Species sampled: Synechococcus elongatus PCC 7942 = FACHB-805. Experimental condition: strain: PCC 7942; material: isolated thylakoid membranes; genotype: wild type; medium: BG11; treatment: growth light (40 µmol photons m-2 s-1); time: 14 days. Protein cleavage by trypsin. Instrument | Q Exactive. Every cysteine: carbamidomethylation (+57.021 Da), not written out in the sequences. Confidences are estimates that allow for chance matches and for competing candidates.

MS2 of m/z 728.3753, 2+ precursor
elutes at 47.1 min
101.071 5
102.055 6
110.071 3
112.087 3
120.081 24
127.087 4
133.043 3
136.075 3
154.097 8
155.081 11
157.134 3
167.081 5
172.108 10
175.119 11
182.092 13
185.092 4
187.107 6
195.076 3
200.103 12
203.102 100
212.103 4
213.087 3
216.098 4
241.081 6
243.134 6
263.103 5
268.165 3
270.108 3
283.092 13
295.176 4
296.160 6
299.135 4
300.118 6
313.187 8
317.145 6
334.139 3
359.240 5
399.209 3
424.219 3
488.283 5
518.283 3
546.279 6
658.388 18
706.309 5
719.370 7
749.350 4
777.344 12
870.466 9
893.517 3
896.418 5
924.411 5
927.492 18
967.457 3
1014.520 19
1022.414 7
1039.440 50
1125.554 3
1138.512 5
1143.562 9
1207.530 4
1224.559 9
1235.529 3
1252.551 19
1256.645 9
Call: QALESGPDGLEALR
Reliability: very strong, 99%
Intensity explained: 32%
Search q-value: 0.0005
Residues the ladder does not order: Q1-A2, P7-D8, G9-L10, A12-L13
Fragment matches:
- a1, 101.071
- imm. E, 102.055
- imm. R-17, 112.087
- a2, 172.108
- y1, 175.119
- b2-18, 182.092
- b2, 200.103
- internal-GPD, 270.108
- b3-18, 295.176
- b3-17, 296.160
- b3, 313.187
- y3, 359.240
- b4-18, 424.219
- y4, 488.283
- y6, 658.388
- precursor-18^2, 719.370
- y8, 870.466
- y9, 927.492
- y10, 1014.520
- y11-18, 1125.554
- y11, 1143.562
- y12, 1256.645